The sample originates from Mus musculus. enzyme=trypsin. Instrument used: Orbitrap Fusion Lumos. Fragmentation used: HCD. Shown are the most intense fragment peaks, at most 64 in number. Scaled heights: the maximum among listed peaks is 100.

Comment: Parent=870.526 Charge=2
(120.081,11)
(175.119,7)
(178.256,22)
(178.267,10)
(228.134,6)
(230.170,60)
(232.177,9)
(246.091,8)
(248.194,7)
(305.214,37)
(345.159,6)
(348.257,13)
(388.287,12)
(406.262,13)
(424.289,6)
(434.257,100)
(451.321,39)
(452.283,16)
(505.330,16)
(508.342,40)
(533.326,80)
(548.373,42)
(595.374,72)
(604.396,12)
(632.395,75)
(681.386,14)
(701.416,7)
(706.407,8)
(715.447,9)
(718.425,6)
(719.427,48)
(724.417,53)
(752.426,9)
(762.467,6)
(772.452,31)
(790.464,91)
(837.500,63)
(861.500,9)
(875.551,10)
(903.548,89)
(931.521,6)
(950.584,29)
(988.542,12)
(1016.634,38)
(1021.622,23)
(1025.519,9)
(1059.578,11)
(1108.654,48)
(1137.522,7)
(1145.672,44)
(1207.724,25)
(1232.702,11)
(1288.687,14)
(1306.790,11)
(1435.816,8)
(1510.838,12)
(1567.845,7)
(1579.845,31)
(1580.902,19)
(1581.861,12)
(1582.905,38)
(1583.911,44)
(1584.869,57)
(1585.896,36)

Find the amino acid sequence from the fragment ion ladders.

The precursor ion at m/z 870.526 carries charge 2+, so its neutral mass is 1739.037 Da.

y series (read from the C-terminus; start 19.018, water plus a proton):
y1 451.321: +432.303 = K(+304.21)
y2 508.342: +57.021 = G
y3 595.374: +87.032 = S
y4 724.417: +129.043 = E
y5 837.500: +113.083 = L/I
y6 950.584: +113.084 = L/I
y7 1021.622: +71.038 = A
y8 1108.654: +87.032 = S
y9 1207.724: +99.070 = V
y10 1306.790: +99.066 = V
Step from the last y ion to MH+: 433.25 = E with the terminal +304.21

With a proton (1.007) as the starting point, the b ladder from the N-terminus reads:
b1 434.257: +433.250 = E with the terminal +304.21
b2 533.326: +99.069 = V
b3 632.395: +99.069 = V
b4 719.427: +87.032 = S
b5 790.464: +71.037 = A
b6 903.548: +113.084 = L/I
b7 1016.634: +113.086 = L/I
b8 1145.672: +129.038 = E
b9 1232.702: +87.030 = S
Between the last b ion and the whole peptide (MH+ - H2O): 489.33 = possibly G + K(+304.21)

The spectrum is assigned to (+304.21)-EVVSAIIESGK(+304.21), calculated mass 1739.033 Da. The steps do not tell L from I, so the letters chosen there are not shown by the ladders.

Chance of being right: 99%
Peaks accounted for: intact tag at 305.214 | a1 at 406.262 | b1 at 434.257 | y1 at 451.321 | a2 at 505.330 | y2 at 508.342 | b2 at 533.326 | y3 at 595.374 | a3 at 604.396 | b3 at 632.395 | b4-H2O at 701.416 | y4-H2O at 706.407 | b4 at 719.427 | y4 at 724.417 | a5 at 762.467 | b5-H2O at 772.452 | b5 at 790.464 | y5 at 837.500 | a6 at 875.551 | b6 at 903.548 | y6 at 950.584 | b7 at 1016.634 | y7 at 1021.622 | y8 at 1108.654 | b8 at 1145.672 | y9 at 1207.724 | b9 at 1232.702 | y10 at 1306.790